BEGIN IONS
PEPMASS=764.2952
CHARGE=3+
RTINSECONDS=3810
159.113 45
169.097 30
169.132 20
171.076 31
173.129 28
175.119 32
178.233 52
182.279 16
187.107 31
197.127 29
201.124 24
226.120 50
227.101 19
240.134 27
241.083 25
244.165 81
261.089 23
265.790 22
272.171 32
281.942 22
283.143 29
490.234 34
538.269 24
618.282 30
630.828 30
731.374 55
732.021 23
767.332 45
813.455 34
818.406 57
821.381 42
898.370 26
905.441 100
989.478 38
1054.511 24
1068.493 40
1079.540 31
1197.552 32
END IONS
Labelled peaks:
244.165 → y2
490.234 → y4
618.282 → y5
731.374 → y6
818.406 → y7
905.441 → y8
1068.493 → y9
1197.552 → y10
169.097 → b2-H3PO4
240.134 → b3-H3PO4
Candidates:
1. S[Phospho]VASNQS[Phospho]EMEYSSLQDMPK	0.45
2. S[Phospho]VAS[Phospho]NQSEMEYSSLQDMPK	0.40
3. SVAS[Phospho]NQS[Phospho]EMEYSSLQDMPK	0.10
Same sequence; the site is what is uncertain.
Protein's organism: Mus musculus
Neutral mass: 2289.864 Da

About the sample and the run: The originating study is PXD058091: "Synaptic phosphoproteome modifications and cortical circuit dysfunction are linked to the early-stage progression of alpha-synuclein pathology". The sample was taken from Mus musculus. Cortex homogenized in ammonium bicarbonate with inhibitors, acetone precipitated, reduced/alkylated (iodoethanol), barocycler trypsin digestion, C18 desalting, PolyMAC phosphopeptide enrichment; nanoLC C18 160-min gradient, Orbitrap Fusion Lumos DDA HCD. The sample: strain: C57; material: sensorimotor cortex homogenate; treatment: alpha-synuclein preformed fibrils; time: 3 months post-injection; extract: phosphopeptide enrichment (PolyMAC). Peptides were generated by digestion with trypsin. The fragmentation method was HCD, and the measurements were made on Orbitrap Fusion Lumos.